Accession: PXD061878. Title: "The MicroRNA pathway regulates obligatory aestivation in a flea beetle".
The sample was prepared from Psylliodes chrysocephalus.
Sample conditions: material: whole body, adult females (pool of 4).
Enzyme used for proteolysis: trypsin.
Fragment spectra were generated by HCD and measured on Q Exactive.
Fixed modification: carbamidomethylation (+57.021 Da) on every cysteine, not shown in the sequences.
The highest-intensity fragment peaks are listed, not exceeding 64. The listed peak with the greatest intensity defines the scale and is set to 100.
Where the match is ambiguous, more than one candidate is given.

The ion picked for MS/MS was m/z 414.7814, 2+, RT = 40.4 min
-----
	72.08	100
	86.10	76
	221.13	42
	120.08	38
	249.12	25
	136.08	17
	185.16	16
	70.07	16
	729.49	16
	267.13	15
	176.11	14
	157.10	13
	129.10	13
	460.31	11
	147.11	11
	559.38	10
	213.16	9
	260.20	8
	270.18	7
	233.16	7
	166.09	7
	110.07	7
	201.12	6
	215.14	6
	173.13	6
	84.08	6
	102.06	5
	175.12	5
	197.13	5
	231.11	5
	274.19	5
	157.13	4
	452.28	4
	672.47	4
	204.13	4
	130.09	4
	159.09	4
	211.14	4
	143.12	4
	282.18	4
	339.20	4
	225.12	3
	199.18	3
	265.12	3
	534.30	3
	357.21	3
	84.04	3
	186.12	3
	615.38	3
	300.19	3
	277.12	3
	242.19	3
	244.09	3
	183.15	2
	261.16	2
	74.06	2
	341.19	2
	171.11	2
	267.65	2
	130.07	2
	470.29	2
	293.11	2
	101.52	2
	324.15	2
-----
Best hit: VGLVSIIK [0.75]; alternatively VGLVSILK [0.25]
The I/L forms fit the peaks equally well.
Assignments for the first candidate: 72.08 -> Imm-V; 86.10 -> Imm-L/I; 185.16 -> int(LV-CO); 729.49 -> y7; 157.10 -> b2; 129.10 -> a2; 460.31 -> y4; 147.11 -> y1; 559.38 -> y5; 213.16 -> int(LV); 260.20 -> y2; 270.18 -> b3; 201.12 -> int(SI); 173.13 -> int(SI-CO); 84.08 -> Imm-K-NH3; 672.47 -> y6; 130.09 -> y1-NH3; 143.12 -> int(GL-CO); 282.18 -> int(LVS-H2O); 357.21 -> int(GLVS); 300.19 -> int(LVS); 242.19 -> a3; 171.11 -> int(GL)